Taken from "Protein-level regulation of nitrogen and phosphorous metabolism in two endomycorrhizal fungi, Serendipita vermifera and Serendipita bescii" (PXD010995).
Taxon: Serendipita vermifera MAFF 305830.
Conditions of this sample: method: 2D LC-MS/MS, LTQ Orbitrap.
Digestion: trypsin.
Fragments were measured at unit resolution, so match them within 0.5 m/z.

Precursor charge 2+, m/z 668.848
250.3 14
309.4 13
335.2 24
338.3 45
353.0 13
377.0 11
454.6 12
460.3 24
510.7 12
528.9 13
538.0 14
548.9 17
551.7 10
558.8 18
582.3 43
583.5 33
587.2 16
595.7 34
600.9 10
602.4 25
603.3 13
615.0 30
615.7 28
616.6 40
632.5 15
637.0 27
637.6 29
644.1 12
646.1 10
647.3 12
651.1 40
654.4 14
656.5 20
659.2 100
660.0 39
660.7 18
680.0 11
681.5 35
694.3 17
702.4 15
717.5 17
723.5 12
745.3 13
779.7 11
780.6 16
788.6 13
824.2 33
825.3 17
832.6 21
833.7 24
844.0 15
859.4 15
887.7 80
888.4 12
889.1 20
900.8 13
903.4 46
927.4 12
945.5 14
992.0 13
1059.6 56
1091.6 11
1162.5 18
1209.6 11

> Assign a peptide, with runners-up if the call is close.
NYGVDATGVTLAR
Confidence in the match: firm

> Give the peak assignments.
250.3 (a2) | 335.2 (b3) | 460.3 (y4) | 602.4 (b6-H2O) | 616.6 (y6) | 717.5 (y7) | 788.6 (y8) | 859.4 (b9-H2O) | 903.4 (y9) | 1059.6 (y11) | 1091.6 (b11) | 1162.5 (b12)